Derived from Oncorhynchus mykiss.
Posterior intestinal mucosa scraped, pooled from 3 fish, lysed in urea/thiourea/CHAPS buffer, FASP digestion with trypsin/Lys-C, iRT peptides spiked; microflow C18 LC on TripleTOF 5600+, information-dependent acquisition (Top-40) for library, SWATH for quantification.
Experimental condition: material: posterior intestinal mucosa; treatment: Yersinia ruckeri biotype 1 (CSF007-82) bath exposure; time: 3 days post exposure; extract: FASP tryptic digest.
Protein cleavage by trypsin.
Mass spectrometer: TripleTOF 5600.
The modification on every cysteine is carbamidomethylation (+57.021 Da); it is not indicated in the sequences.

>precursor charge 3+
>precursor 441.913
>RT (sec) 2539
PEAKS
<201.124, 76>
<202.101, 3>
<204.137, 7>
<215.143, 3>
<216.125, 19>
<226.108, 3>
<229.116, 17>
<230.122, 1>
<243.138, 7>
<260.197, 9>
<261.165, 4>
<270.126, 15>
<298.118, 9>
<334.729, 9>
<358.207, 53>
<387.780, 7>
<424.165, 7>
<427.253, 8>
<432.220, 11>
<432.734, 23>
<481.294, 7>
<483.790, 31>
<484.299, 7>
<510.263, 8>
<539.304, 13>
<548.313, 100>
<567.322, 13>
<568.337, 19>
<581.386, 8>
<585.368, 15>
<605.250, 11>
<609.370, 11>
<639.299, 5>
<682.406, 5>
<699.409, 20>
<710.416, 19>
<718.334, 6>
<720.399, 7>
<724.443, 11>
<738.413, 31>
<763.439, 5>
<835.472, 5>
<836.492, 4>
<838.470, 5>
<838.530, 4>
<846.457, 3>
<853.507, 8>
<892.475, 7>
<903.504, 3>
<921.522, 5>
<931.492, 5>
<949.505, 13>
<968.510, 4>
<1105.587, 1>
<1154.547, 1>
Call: DLEIERPIPGGK
Assignment confidence: very high
Modifications: none
Calculated mass: 1322.7194 Da
Cleavages seen: 7 of 11
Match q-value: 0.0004
Residues the ladder does not order: D1-L2, P7-I8, P9-G10, G11-K12
Ions assigned:
- a2+, 201.124
- y2+, 204.137
- b2+, 229.116
- b2+ 13C, 230.122
- y4+, 358.207
- y8++, 427.253
- y9++, 483.790
- y10-H2O++, 539.304
- y10++, 548.313
- y6+, 568.337
- y7+, 724.443
- y8-H2O+, 835.472
- b8-NH3+, 949.505